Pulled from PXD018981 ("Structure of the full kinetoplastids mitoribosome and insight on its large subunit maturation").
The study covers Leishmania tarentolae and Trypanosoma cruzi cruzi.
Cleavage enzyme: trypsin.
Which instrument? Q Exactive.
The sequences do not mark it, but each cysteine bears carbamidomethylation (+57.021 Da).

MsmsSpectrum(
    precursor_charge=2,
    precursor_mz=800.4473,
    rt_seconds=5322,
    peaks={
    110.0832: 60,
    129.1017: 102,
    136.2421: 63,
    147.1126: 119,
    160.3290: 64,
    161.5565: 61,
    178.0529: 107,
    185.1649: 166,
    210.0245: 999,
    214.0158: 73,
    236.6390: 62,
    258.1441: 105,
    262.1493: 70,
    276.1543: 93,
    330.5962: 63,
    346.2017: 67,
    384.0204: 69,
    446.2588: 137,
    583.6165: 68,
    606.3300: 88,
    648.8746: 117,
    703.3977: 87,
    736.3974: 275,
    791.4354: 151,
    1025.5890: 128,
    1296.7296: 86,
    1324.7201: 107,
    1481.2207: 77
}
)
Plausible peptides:
1) VINWREVKEGIEK 99%
Mods: none
Monoisotopic mass: 1598.8780 Da
Mass error: +1.3 ppm
Cleavages seen: 6 of 12
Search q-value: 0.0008
Observed mass: 1598.880 Da
Order not fixed by the main ion series: V1-V7
Peak labels: y1-H2O+ at 129.1017; y1+ at 147.1126; a2+ at 185.1649; y2-H2O+ at 258.1441; y2+ at 276.1543; y4+ at 446.2588; b10++ at 606.3300; y6+ at 703.3977; precursor-H2O++ at 791.4354; b8+ at 1025.5890